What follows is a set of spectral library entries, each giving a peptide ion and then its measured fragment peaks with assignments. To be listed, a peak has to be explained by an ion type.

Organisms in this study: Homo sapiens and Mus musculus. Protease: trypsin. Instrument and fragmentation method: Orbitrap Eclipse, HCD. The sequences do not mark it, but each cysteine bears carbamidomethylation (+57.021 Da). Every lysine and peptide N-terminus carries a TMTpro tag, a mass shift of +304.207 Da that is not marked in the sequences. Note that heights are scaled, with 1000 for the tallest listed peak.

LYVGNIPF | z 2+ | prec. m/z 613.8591
* 120.0807 | 148 <imm. F>
* 136.0756 | 44 <imm. Y>
* 166.0862 | 32 <y1>
* 172.0716 | 29 <int(GN)>
* 263.1390 | 1000 <y2>
* 305.2145 | 151 <tag ion>
* 390.3037 | 183 <a1>
* 418.2986 | 756 <b1>
* 553.3669 | 76 <a2>
* 581.3617 | 488 <b2>
* 652.4351 | 41 <a3>
* 680.4297 | 184 <b3>
* 737.4513 | 215 <b4>
* 823.4987 | 102 <a5>
* 851.4933 | 328 <b5>
Conf.: confident, 99%

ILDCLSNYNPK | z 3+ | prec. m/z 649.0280
* 136.0754 | 264 <imm. Y>
* 202.0821 | 53 <int(SN)>
* 229.1180 | 40 <int(LD)>
* 250.1183 | 46 <int(NY-CO)>
* 274.6897 | 164 <y2++>
* 276.0648 | 44 <int(DC)>
* 278.1134 | 53 <int(NY)>
* 305.2141 | 211 <tag ion>
* 390.3035 | 124 <a1>
* 418.2983 | 500 <b1>
* 451.3198 | 523 <y1>
* 531.3823 | 279 <b2>
* 548.3726 | 1000 <y2>
* 646.4093 | 572 <b3>
* 662.4152 | 95 <y3>
* 778.4440 | 150 <a4>
* 806.4396 | 486 <b4>
* 891.5283 | 46 <a5>
* 919.5239 | 73 <b5>
* 988.5449 | 84 <b6-H2O>
* 1120.5974 | 71 <b7>
Conf.: confident, 99%

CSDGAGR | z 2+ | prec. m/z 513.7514
* 157.1080 | 24 <y1-H2O>
* 158.0921 | 134 <y1-NH3>
* 175.1187 | 237 <y1>
* 215.1136 | 105 <y2-NH3>
* 232.1402 | 31 <y2>
* 260.0872 | 28 <int(SDG)>
* 286.1505 | 34 <y3-NH3>
* 303.1776 | 21 <y3>
* 331.1249 | 25 <int(SDGA)>
* 343.1726 | 70 <y4-NH3>
* 360.1989 | 1000 <y4>
* 458.1995 | 22 <y5-NH3>
* 465.2453 | 52 <b1>
* 475.2257 | 35 <y5>
* 562.2593 | 48 <y6>
* 667.3040 | 96 <b3>
* 724.3262 | 135 <b4>
* 767.3680 | 42 <a5>
* 795.3620 | 57 <b5>
Conf.: confident, 99%

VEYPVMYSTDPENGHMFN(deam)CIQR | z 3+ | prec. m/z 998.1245
* 136.0755 | 340 <imm. Y>
* 169.1333 | 97 <int(PV-CO)>
* 175.1187 | 154 <y1>
* 195.0874 | 71 <int(GH)>
* 197.1282 | 121 <int(PV)>
* 199.1074 | 68 <int(PE-CO)>
* 227.1024 | 93 <int(PE)>
* 286.1508 | 84 <y2-NH3>
* 303.1774 | 63 <y2>
* 305.2144 | 107 <tag ion>
* 309.1305 | 56 <int(NGH)>
* 376.2880 | 203 <a1>
* 398.1660 | 57 <int(PENG)>
* 404.2828 | 286 <b1>
* 505.3310 | 72 <a2>
* 533.3256 | 763 <b2>
* 535.2260 | 72 <int(PENGH)>
* 576.2925 | 440 <y4>
* 666.2665 | 60 <int(PENGHM)>
* 668.3940 | 233 <a3>
* 691.3193 | 90 <y5>
* 696.3887 | 1000 <b3>
* 793.4416 | 115 <b4>
* 838.3870 | 209 <y6>
* 864.5143 | 92 <a5>
* 892.5095 | 365 <b5>
* 969.4282 | 231 <y7>
* 1023.5499 | 83 <b6>
* 1106.4879 | 92 <y8>
* 1163.5070 | 110 <y9>
* 1277.5497 | 68 <y10>
* 1486.6202 | 63 <y12-NH3>
* 1503.6466 | 275 <y12>
Conf.: confident, 99%

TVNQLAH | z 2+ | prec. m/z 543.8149
* 156.0767 | 1000 <y1>
* 209.1033 | 118 <y2-H2O>
* 214.1185 | 35 <int(VN)>
* 227.1138 | 277 <y2>
* 243.1087 | 55 <int(NQ)>
* 305.2144 | 56 <tag ion>
* 340.1980 | 30 <y3>
* 342.1772 | 25 <int(VNQ)>
* 356.1927 | 25 <int(NQL)>
* 378.2674 | 33 <a1>
* 406.2621 | 397 <b1>
* 477.3357 | 43 <a2>
* 487.3199 | 51 <b2-H2O>
* 505.3304 | 368 <b2>
* 591.3782 | 49 <a3>
* 619.3730 | 521 <b3>
* 719.4365 | 193 <a4>
* 730.4051 | 36 <b4-NH3>
* 747.4313 | 686 <b4>
* 832.5201 | 79 <a5>
* 843.4874 | 25 <b5-NH3>
* 860.5147 | 189 <b5>
* 931.5516 | 70 <b6>
Conf.: confident, 99%